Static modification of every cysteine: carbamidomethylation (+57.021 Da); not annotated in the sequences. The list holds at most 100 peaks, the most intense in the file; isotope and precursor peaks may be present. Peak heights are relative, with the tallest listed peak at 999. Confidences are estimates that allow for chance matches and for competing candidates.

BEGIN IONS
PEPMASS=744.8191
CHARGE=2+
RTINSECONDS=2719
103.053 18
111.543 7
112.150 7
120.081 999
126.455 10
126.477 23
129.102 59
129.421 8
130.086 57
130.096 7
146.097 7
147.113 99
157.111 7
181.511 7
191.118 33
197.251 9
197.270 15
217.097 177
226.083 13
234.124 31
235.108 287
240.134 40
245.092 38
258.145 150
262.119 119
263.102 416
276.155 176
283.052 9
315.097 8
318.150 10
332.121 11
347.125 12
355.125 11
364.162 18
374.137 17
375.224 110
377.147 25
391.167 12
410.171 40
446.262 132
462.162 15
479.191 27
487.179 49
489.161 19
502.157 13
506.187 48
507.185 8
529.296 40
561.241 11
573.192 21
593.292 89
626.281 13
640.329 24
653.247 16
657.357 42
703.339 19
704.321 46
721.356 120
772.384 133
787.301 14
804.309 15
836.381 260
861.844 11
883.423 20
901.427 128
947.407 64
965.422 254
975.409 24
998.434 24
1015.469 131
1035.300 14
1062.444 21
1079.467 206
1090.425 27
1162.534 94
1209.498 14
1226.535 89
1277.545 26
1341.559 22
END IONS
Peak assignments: 147.113 y1 | 276.155 y2 | 375.224 y3 | 446.262 y4 | 593.292 y5 | 721.356 y6 | 836.381 y7 | 965.422 y8 | 1079.467 y9 | 1226.535 y10 | 1341.559 y11 | 263.102 b2 | 410.171 b3 | 129.102 y1-18 | 130.086 y1-17 | 258.145 y2-18 | 529.296 y5-64 | 657.357 y6-64 | 703.339 y6-18 | 704.321 y6-17 | 772.384 y7-64 | 901.427 y8-64 | 947.407 y8-18 | 1015.469 y9-64 | 1062.444 y9-17 | 1162.534 y10-64 | 1209.498 y10-17 | 245.092 b2-18 | 235.108 a2 | 234.124 int(FN-28) | 262.119 int(FN) | 318.150 int(M[Oxidation]AV) | 377.147 int(DFN) | 462.162 int(DQM[Oxidation]A) | 487.179 int(NEDQ) | 506.187 int(DFNE) | 120.081 immonium F
Putative peptide: FDFNEDQM[Oxidation]AVEK (99%)
Calculated mass: 1487.6239 Da
Bonds covered: 11 of 11
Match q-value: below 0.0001
Measured neutral mass: 1487.624 Da
Stretches of unproven order: none

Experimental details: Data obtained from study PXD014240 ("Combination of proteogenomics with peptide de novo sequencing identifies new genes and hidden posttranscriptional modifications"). The sample under study is from Sordaria macrospora. Recorded for this sample: strain: R19027 (wild type); genotype: wild type; genome: PRJNA391581; material: mycelium; time: 7 days; medium: BMM liquid medium; method: trypsin digestion, pH 8. Peptides were generated by digestion with trypsin.